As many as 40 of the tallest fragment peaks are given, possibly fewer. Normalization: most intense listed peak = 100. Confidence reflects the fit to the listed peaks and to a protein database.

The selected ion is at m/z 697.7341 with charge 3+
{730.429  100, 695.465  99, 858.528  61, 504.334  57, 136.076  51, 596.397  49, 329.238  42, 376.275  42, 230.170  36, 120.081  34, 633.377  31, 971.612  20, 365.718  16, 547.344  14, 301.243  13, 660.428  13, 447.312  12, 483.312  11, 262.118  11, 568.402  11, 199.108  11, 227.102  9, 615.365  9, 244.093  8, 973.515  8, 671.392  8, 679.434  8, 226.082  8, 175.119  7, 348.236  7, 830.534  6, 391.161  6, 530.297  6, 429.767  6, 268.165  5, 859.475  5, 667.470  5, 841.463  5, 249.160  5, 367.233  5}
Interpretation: [TMT6plex]-VPGIVYLFNEPEGAK[TMT6plex]
Confidence: almost certain, 99%
Molecular formula: C93[13C]8H157N19[15N]2O26
Monoisotopic mass: 2090.1818 Da
Matched intensity: 92%
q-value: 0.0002
Source protein: Nucleoporin Ndc1 (Ndc1, Q9VCG4)
Species: Drosophila melanogaster
Precursor neutral mass: 2090.180 Da
Order taken from the database: P2-G3
Explained peaks:
120.081  immonium F
136.076  immonium Y
199.108  int(EP-CO)
226.082  int(NE-H2O)
227.102  int(EP)
230.170  tag ion
244.093  int(NE)
262.118  int(FN)
268.165  int(PGI)
301.243  a1
329.238  b1
365.718  y5(2+)
367.233  int(PGIV)
376.275  y1
391.161  int(FNE)
447.312  y2
483.312  b3
504.334  y3
530.297  int(PGIVY)
568.402  a4
596.397  b4
615.365  y4-H2O
633.377  y4
667.470  a5
695.465  b5
730.429  y5
830.534  a6
841.463  y6-H2O
858.528  b6
859.475  y6
971.612  b7
973.515  y7

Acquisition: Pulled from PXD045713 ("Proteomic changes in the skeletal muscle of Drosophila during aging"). This one is from Drosophila melanogaster. Conditions of this sample: run type: fraction series; strain: w1118; material: thorax (skeletal muscle), male; mixed conditions: age 1 week and 8 weeks; fraction: 11. Digest: trypsin. These are HCD spectra acquired on Orbitrap Fusion.